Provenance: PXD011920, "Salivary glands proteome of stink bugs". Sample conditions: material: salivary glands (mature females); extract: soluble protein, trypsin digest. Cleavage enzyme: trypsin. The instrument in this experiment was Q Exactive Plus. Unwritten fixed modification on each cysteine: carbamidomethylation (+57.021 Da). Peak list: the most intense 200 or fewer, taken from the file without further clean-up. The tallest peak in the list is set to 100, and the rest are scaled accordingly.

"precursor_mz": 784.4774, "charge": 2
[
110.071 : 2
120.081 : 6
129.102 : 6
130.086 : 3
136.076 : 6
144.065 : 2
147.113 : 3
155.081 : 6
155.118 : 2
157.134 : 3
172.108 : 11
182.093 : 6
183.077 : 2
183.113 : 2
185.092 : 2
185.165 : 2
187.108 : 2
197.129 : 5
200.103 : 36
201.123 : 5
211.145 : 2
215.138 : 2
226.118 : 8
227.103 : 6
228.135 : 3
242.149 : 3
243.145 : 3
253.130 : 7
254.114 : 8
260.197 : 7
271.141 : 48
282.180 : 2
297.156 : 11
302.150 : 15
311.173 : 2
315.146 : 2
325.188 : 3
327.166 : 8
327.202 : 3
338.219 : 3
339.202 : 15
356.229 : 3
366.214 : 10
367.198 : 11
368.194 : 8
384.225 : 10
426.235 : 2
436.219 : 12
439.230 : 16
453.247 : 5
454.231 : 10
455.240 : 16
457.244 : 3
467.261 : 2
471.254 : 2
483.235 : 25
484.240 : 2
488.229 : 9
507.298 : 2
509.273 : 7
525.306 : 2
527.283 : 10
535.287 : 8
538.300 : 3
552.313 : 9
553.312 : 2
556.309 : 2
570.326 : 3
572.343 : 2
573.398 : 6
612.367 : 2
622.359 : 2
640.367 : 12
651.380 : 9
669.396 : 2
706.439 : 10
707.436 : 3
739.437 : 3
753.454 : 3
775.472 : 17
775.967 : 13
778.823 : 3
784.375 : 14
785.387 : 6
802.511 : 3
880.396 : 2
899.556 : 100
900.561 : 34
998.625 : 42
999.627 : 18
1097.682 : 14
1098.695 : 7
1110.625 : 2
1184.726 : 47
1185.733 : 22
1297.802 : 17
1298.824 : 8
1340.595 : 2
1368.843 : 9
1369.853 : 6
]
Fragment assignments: y1 147.113; y2 260.197; y5 573.398; y8 802.511; y9 899.556; y10 998.625; y12 1184.726; y13 1297.802; y14 1368.843; b2 200.103; b3 271.141; b4 384.225; b5 471.254; b6 570.326; b7 669.396; y1-H2O 129.102; y1-NH3 130.086; b2-H2O 182.093; b2-NH3 183.077; b3-H2O 253.130; b3-NH3 254.114; b4-H2O 366.214; b4-NH3 367.198; b5-H2O 453.247; b5-NH3 454.231; b6-H2O 552.313; b7-H2O 651.380; a2 172.108; a3 243.145; a4 356.229; parent-H2O^2 775.472; int IS-H2O 183.113; int PS 185.092; int SV 187.108; int VP 197.129; int IS 201.123; int PSAA 327.166; int PSAASL 527.283; b6-H2O 13C 553.312; parent-H2O^2 13C 775.967; y9 13C 900.561; y10 13C 999.627; y12 13C 1185.733; y14 13C 1369.853
Ranked matches:
  QAAISVVPSAASLIIK | 0.99
PTMs: none
Theoretical neutral mass: 1566.9345 Da
Explained intensity: 64%
Backbone bonds with an ion: 10 of 15
Measured neutral mass: 1566.940 Da
Stretches of unproven order: Q1-A2, S9-A11, S12-I14